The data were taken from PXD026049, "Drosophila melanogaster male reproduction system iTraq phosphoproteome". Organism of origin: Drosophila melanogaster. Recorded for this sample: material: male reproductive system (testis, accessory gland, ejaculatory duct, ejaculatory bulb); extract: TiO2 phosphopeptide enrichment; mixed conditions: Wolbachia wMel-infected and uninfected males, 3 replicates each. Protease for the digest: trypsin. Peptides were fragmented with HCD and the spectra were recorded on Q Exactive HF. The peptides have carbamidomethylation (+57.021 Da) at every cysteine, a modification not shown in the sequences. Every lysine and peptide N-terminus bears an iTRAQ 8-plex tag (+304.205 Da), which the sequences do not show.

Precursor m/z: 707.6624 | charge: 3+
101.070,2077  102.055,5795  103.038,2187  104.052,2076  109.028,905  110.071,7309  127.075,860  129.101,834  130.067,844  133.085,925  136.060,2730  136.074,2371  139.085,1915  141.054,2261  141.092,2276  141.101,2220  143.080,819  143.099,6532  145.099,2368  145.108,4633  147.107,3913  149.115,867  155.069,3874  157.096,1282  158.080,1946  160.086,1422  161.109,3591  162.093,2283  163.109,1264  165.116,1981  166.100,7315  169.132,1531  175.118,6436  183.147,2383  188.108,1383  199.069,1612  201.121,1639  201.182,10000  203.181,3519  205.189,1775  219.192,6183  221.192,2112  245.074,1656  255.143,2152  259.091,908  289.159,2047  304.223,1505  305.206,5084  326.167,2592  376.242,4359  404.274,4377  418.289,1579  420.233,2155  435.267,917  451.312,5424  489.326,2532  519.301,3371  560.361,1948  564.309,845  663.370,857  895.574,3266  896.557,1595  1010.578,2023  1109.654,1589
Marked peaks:
175.118: y1 +R
435.267: y3 +IF
564.309: y4 +E
663.370: y5 +V
376.242: b1 +A
489.326: b2 +L
560.361: b3 +A
102.055: Imm-E
305.206: tag ion
Match: ALAEENS[Phospho]EDDVEIFR
Assignment confidence: very likely, 90%
Mods: phosphorylation on S7
Chemical formula: C80[13C]7H138N22[15N]O36P
Theoretical neutral mass: 2119.9618 Da
Share of listed intensity explained: 17%
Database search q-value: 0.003
Protein: Uncharacterized protein (Dmel\CG9263, Q9VJX1)
Location: 93-107
Protein's organism: Drosophila melanogaster
Observed mass: 2119.965 Da